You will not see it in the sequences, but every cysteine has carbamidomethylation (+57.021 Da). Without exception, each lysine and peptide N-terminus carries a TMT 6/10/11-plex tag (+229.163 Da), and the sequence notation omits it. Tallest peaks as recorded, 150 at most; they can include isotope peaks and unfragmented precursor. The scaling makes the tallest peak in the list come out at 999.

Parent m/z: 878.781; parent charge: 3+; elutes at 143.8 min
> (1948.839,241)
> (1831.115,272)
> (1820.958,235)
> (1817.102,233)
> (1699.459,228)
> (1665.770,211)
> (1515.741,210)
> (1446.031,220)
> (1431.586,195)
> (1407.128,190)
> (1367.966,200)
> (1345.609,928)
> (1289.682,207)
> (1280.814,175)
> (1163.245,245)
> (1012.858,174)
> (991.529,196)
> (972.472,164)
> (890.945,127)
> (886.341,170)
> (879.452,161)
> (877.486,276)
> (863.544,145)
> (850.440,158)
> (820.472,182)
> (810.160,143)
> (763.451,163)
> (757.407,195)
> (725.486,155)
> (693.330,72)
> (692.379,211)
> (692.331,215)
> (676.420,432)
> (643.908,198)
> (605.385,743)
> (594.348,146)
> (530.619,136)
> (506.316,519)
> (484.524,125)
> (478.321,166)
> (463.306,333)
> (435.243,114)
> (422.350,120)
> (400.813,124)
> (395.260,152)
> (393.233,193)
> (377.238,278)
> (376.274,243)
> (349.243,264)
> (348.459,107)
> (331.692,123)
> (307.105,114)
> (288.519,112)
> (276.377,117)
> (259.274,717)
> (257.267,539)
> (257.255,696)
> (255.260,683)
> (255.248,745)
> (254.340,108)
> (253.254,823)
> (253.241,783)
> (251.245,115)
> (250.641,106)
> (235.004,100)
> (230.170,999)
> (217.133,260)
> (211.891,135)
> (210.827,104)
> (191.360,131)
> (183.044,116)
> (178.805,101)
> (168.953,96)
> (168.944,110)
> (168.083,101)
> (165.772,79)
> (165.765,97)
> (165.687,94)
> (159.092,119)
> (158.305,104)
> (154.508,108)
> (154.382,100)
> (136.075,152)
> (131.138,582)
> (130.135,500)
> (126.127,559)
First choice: YLVASGGNQAVPFNDDYMSK
Conf.: 99%
Modified residues: only the fixed ones | Elemental formula: C112[13C]8H182N26[15N]2O36S | Monoisotopic mass: 2633.3201 Da | Matched intensity: 35% | Cleavages seen: 13 of 19 | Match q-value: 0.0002 | From protein: Uncharacterized protein (MGAL_10B053970, A0A8B6GC55) | Organism: Mytilus galloprovincialis
Annotation:
126.127,tag reporter
130.135,tag reporter
131.138,tag reporter
136.075,imm. Y
230.170,intact tag
376.274,y1
393.233,b1
463.306,y2
478.321,a2
506.316,b2
594.348,y3
605.385,b3
676.420,b4
757.407,y4
763.451,b5
820.472,b6
991.529,b8
1289.682,b11
1345.609,y9
1515.741,y11

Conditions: The sample was prepared from Mytilus galloprovincialis. Protein digestion was performed with trypsin. The measurements were made on LTQ Orbitrap Elite.